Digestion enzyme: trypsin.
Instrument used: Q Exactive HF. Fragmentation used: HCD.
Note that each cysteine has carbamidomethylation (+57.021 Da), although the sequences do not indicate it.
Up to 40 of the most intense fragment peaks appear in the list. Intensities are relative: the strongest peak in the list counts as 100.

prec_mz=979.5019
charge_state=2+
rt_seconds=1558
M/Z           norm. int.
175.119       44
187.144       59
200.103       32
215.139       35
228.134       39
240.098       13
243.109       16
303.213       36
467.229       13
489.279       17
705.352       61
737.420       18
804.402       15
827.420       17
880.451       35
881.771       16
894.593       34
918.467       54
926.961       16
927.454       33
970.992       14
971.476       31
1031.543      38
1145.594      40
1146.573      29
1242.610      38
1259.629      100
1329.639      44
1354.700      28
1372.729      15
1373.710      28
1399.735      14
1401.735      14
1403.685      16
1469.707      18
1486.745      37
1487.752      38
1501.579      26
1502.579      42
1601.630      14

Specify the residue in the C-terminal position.
Lysine, symbol K.

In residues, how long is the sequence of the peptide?
The peptide is 17 residues long.

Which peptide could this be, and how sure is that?
TIEQNINNLNVSEADRK
Est. probability: 99%

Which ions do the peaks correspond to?
187.144  a2
215.139  b2
228.134  int. NI
243.109  int. QN
303.213  y2
489.279  y4
705.352  y6
918.467  y8
927.454  b8
970.992  prec-NH3++
1031.543  y9
1145.594  y10
1242.610  y11-NH3
1259.629  y11
1354.700  y12-H2O
1372.729  y12
1469.707  b13
1486.745  y13
1487.752  y13 iso1

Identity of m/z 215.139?
m/z 215.139: b2, the first 2 residues (TI), charge 1+.

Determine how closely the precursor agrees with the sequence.
Calculated m/z: 979.5005; error: +1.4 ppm.

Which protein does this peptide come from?
Condensin complex subunit 2 (NCAPH, Q15003), residues 222 to 238.

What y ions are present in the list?
y2, y4, y6, y8, y9, y10, y11, y12 and y13.